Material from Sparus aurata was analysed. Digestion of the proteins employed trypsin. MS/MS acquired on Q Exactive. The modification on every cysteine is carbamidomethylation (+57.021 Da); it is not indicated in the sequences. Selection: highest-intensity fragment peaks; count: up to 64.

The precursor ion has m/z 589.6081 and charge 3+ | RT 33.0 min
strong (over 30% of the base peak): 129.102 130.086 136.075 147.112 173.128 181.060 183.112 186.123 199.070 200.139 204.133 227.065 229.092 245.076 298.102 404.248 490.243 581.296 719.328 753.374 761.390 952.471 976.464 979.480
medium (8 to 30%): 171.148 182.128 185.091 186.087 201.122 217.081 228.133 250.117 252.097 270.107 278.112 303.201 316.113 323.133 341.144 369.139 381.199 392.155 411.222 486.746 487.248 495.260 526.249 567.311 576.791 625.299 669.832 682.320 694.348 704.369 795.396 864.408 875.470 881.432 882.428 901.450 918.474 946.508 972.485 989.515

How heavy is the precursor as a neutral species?
1765.802 Da [(m/z − 1.00728) × 3].

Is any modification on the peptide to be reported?
Yes. Modification entry: citrullination on R9.

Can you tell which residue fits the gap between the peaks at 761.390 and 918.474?
gap=157.084; residue=arginine (R) with citrullination; residue mass=157.085

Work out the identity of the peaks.
y1 = 147.112; y2 = 204.133; y3 = 303.201; y4 = 404.248; y5 = 567.311; y6 = 704.369; y7 = 761.390; y7(2+) = 381.199; y8 = 918.474; y9 = 989.515; y9(2+) = 495.260; y10(2+) = 576.791; b2 = 245.076; b3 = 316.113; y1-18 = 129.102; y1-17 = 130.086; y2-18 = 186.123; y8-17 = 901.450; y9-17 = 972.485; y9-17(2+) = 486.746; y11-17(2+) = 625.299; y12-17(2+) = 682.320; b2-18 = 227.065; b3-18 = 298.102; b4-18 = 369.139; a2 = 217.081; int(TV-28) = 173.128; int(TV-18) = 183.112; int(AN) = 186.087; int(TV) = 201.122; int(NN) = 229.092; int(NY-28) = 250.117; int(NY) = 278.112; int(NNY) = 392.155; imm Y = 136.075; y9-17(2+) 13C = 487.248

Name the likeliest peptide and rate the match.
{"EDAANNYAR(+0.98)GHYTVGK": "90%"}